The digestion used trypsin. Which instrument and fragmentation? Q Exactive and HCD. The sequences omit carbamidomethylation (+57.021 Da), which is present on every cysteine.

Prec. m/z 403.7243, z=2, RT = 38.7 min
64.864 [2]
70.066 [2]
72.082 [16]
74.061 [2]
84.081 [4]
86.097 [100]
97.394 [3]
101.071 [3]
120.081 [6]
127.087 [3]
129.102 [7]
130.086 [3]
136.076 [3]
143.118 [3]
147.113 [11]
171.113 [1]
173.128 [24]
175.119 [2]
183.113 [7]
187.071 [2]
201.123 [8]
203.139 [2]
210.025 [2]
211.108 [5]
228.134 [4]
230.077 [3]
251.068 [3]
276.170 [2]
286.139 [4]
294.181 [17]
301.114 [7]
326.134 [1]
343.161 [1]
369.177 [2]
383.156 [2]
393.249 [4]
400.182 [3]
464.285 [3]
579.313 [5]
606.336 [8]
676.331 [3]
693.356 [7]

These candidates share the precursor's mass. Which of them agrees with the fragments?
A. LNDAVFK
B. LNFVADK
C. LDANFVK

A
b and y ions matched in the spectrum: 8 for A, 4 for B and 3 for C.

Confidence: near certain, 99%
Assigned peaks:
| m/z | ion |
|---|---|
| 86.10 | Imm-L/I |
| 294.18 | y2+ |
| 72.08 | Imm-V |
| 147.11 | y1+ |
| 129.10 | y1-H2O+ |
| 693.36 | y6+ |
| 301.11 | int(NDA) |
| 120.08 | Imm-F |
| 211.11 | b2-NH3+ |
| 579.31 | y5+ |
| 286.14 | int(DAV) |
| 393.25 | y3+ |
| 228.13 | b2+ |
| 84.08 | Imm-K-NH3 |
| 130.09 | y1-NH3+ |
| 230.08 | int(ND) |
| 143.12 | int(AV-CO) |
| 464.29 | y4+ |
| 676.33 | y6-NH3+ |
| 400.18 | int(NDAV) |
| 276.17 | y2-H2O+ |
| 187.07 | int(DA) |
| 171.11 | int(AV) |
| 343.16 | b3+ |
| 326.13 | b3-NH3+ |